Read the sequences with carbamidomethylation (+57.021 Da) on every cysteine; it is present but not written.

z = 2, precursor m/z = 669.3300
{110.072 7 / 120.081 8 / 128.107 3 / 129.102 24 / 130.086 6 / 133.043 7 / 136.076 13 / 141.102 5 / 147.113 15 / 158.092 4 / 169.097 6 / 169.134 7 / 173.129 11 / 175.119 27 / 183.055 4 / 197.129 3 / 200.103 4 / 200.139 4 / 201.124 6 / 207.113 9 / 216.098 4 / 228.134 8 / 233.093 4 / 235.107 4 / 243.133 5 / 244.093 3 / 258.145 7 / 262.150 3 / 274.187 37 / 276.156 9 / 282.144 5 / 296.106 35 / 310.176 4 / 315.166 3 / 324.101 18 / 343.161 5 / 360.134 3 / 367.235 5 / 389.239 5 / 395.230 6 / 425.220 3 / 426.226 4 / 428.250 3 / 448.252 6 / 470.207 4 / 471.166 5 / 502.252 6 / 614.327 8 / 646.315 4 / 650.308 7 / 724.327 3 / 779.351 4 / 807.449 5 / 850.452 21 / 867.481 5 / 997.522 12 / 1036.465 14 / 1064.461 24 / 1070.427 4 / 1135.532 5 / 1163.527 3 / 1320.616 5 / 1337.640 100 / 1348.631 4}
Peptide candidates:
1. CYFPRPNEVR 0.90
Mods: only the fixed ones | Elemental formula: C59H88N18O16S | Calculated monoisotopic mass: 1336.6346 Da | Precursor error: +8.1 ppm | Bonds covered: 5 of 9 | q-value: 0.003 | Observed mass: 1336.645 Da | Stretches of unproven order: C1-Y2, P4-R5, P6-E8
Annotated peaks: p+ at 1337.640 | y2+ at 274.187 | a2+ at 296.106 | y1+ at 175.119 | b8+ at 1064.461 | y7-NH3+ at 850.452 | b2+ at 324.101 | a8+ at 1036.465 | Y immonium at 136.076 | y8-NH3+ at 997.522 | F immonium at 120.081 | y5+ at 614.327 | a1+ at 133.043 | int. NEV at 343.161 | y7+ at 867.481 | b3+ at 471.166 | a9+ at 1135.532 | y1-NH3+ at 158.092 | b9+ at 1163.527 | b5+ at 724.327

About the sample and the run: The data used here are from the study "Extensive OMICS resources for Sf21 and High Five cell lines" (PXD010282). The study's record names Spodoptera frugiperda and Trichoplusia ni. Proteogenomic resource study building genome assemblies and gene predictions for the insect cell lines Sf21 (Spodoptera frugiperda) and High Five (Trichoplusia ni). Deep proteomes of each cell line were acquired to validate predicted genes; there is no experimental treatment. Digestion: trypsin. Where isotope peaks gave a fragment's charge, it was converted to its singly charged m/z.